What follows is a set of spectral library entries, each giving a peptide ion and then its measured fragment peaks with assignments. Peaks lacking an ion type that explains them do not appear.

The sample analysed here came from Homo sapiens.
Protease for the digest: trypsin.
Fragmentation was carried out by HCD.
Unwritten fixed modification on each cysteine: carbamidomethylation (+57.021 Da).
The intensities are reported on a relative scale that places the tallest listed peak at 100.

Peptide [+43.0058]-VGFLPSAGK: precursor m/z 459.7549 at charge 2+
120.0807 : 27 (F immonium)
129.1023 : 93 (y_1-H2O)
130.0863 : 38 (y_1-NH3)
143.0817 : 13 (b_1)
147.1130 : 100 (y_1)
173.0922 : 36 (y_4-NH3^2+)
186.1238 : 11 (y_2-H2O)
200.1032 : 17 (b_2)
204.1344 : 36 (y_2)
238.1186 : 18 (PSA-H2O internal)
256.1291 : 11 (PSA internal)
275.1716 : 39 (y_3)
313.1510 : 15 (PSAG internal)
319.1767 : 7 (a_3)
344.1924 : 9 (y_4-H2O)
362.2034 : 35 (y_4)
441.2450 : 18 (y_5-H2O)
572.3401 : 24 (y_6)
697.3685 : 6 (b_7-H2O)
754.3892 : 24 (b_8-H2O)
776.4301 : 27 (y_8)
Probability: 0.99

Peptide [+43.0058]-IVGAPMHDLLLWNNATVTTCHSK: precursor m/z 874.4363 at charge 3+
227.1748 : 10 (LL internal)
256.1656 : 22 (b_2)
301.1265 : 11 (WN internal)
313.1868 : 74 (b_3)
371.2018 : 12 (y_3)
384.2229 : 12 (b_4)
531.2350 : 15 (y_4)
594.2714 : 12 (PMHDL internal)
632.2811 : 23 (y_5)
701.3172 : 10 (y_12-NH3^2+)
707.3560 : 17 (PMHDLL internal)
709.8312 : 11 (y_12^2+)
733.3303 : 78 (y_6)
832.3973 : 55 (y_7)
864.4024 : 15 (b_8)
933.4459 : 100 (y_8)
977.4857 : 33 (b_9)
1004.4799 : 41 (y_9)
1090.5698 : 71 (b_10)
1110.5432 : 10 (y_19-H2O^2+)
1111.0310 : 15 (y_19-NH3^2+)
1118.5250 : 40 (y_10)
1119.5363 : 45 (y_19^2+)
1183.5677 : 15 (y_21^2+)
1203.6543 : 96 (b_11)
1232.5660 : 41 (y_11)
1401.6194 : 13 (y_12-NH3)
1418.6438 : 27 (y_12)
1531.7310 : 9 (y_13)
Probability: 0.99